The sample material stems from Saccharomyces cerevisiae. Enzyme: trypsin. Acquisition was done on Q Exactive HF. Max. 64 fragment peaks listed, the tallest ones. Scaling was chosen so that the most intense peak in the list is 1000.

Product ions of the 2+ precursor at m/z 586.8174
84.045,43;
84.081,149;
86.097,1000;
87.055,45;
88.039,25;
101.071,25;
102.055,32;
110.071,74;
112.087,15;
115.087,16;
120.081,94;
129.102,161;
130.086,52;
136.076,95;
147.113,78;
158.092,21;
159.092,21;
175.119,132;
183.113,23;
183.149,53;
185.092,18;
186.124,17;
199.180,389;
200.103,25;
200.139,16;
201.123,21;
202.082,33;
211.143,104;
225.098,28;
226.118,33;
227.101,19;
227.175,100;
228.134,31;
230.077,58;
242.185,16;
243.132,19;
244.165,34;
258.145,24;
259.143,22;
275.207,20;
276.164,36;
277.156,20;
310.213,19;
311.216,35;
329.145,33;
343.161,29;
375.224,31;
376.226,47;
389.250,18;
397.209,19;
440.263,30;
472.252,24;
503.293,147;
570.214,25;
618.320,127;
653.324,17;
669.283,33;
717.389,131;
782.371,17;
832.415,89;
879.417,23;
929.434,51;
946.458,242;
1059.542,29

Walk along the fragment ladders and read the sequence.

Since the precursor at m/z 586.8174 has charge 2+, its neutral mass is 1171.620 Da.

The y ions, taken from the C-terminus, build up from water plus a proton (19.018):
y1 175.119: +156.101 = R
y2 276.164: +101.045 = T
y3 389.250: +113.086 = L/I
y4 503.293: +114.043 = N
y5 618.320: +115.027 = D
y6 717.389: +99.069 = V
y7 832.415: +115.026 = D
y8 946.458: +114.043 = N
y9 1059.542: +113.084 = L/I
Step from the final y ion to the whole peptide (MH+): 113.09 = L/I

It matches LLNDVDNLTR, which is 1171.620 Da by calculation. The steps do not tell L from I, so the letters chosen there are not shown by the ladders.

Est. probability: 0.99
Identified fragments: 86.10 imm L/I | 87.06 imm N | 88.04 imm D | 112.09 imm R-NH3 | 158.09 y(1)-NH3 | 175.12 y(1) | 199.18 a(2) | 200.14 int. LN-CO | 202.08 int. ND-CO | 227.18 b(2) | 228.13 int. LN | 230.08 int. ND | 259.14 y(2)-NH3 | 276.16 y(2) | 329.15 int. NDV | 343.16 int. LND | 389.25 y(3) | 503.29 y(4) | 618.32 y(5) | 717.39 y(6) | 832.42 y(7) | 929.43 y(8)-NH3 | 946.46 y(8) | 1059.54 y(9)
Apparently also in the isolation window: SHSEEVIVPEFNSSAK [z=3] - 147.11 y(1) | 225.10 b(2) | 570.21 b(5) | 653.32 y(6) | 669.28 b(6) | 782.37 b(7) | 879.42 y(8)